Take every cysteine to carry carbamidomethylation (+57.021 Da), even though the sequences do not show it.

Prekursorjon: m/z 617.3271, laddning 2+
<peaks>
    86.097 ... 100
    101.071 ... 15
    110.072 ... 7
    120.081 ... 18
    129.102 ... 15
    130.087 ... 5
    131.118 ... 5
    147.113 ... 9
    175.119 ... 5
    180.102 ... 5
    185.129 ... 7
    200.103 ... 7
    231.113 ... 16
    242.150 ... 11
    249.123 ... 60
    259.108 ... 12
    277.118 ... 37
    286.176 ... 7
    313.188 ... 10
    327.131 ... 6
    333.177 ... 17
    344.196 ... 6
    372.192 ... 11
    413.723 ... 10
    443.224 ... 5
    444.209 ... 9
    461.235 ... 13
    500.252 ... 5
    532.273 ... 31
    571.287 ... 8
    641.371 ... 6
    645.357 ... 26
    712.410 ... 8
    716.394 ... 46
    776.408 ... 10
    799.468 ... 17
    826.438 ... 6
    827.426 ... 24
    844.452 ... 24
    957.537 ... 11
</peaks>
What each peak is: 86.097 = Imm-L/I | 101.071 = Imm-Q | 120.081 = Imm-F | 129.102 = y1-H2O | 130.087 = y1-NH3 | 147.113 = y1 | 185.129 = internal-AL | 200.103 = internal-QA | 242.150 = internal-IQ | 249.123 = a2 | 259.108 = b2-H2O | 277.118 = b2 | 313.188 = internal-IQA | 333.177 = y3 | 372.192 = b3-H2O | 413.723 = y8-H2O^2+ | 443.224 = y4-H2O | 444.209 = y4-NH3 | 461.235 = y4 | 500.252 = b4-H2O | 532.273 = y5 | 571.287 = b5-H2O | 645.357 = y6 | 716.394 = y7 | 826.438 = y8-H2O | 827.426 = y8-NH3 | 844.452 = y8 | 957.537 = y9
Putative peptide: EFIQALAQGEK
Confidence in the match: almost certain
Modified residues: none | Error: -0.4 ppm | Bond coverage: 8 of 10 | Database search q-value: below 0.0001 | Stretches of unproven order: E1-F2, G9-E10

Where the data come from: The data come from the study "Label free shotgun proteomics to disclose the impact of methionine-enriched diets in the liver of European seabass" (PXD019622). The analysed material came from Dicentrarchus labrax. Sample conditions: material: liver; time: 85 days of feeding. Proteins were cut into peptides with trypsin. The instrument in this experiment was Q Exactive.